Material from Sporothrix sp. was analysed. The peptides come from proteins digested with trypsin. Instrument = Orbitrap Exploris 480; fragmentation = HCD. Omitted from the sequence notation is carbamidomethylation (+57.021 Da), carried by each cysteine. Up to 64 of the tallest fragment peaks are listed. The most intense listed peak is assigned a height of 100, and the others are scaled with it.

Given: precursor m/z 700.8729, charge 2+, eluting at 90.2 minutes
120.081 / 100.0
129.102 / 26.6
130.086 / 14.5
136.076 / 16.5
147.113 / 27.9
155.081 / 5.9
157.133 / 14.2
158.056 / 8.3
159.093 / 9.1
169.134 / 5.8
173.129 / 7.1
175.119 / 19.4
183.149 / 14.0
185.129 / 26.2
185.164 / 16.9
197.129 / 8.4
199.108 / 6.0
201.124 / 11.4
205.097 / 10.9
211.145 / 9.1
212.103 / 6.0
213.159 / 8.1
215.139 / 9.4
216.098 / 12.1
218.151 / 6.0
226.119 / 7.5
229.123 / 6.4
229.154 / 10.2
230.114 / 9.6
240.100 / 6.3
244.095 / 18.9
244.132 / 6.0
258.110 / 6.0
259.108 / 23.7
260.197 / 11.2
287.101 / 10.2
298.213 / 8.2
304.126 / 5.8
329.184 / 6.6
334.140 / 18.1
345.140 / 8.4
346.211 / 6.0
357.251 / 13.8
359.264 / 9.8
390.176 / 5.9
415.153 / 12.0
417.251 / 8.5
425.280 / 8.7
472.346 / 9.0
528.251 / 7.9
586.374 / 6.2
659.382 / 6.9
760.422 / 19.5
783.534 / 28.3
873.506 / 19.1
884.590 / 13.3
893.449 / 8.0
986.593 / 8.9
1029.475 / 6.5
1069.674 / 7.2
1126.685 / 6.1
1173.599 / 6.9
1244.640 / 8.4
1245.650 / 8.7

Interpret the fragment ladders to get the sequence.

The precursor is at m/z 700.8729, its charge is 2+, and its neutral mass is 1399.731 Da.

Here is the y series, read from the C-terminus and starting from water plus a proton (19.018):
y1 147.113: +128.095 = K
y2 218.151: +71.038 = A
y3 346.211: +128.060 = Q
y4 417.251: +71.040 = A
y6 659.382: +242.131 = a gap (could be E + L/I, or K + N, in either order)
y7 760.422: +101.040 = T
y8 873.506: +113.084 = L/I
y9 986.593: +113.087 = L/I
Interval from the last y ion to the full peptide (MH+): 414.15 = a stretch of undetermined residues

b series, reading in from the N-terminus, initial value a proton (1.007):
b1 158.056: +157.049 = N with the terminal +43.01
b2 287.101: +129.045 = E
b3 415.153: +128.052 = Q
b4 528.251: +113.098 = L/I

That gives [+43.0058]-NEQLLT[gap 242.131]AQAK; these steps do not settle the rest. Mass does not tell L from I, so L stands for either.

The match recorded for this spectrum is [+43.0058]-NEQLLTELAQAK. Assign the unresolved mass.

242.131: EL, 242.127 by calculation
Calculated mass 1399.731 Da; observed 1399.731 Da.

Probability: 0.90
Ions assigned: 147.113 (y1); 129.102 (y1-H2O); 259.108 (a2); 760.422 (y7); 873.506 (y8); 130.086 (y1-NH3); 415.153 (b3); 201.124 (y2-NH3); 287.101 (b2); 986.593 (y9); 417.251 (y4); 158.056 (b1); 528.251 (b4); 659.382 (y6); 329.184 (y3-NH3); 346.211 (y3); 218.151 (y2)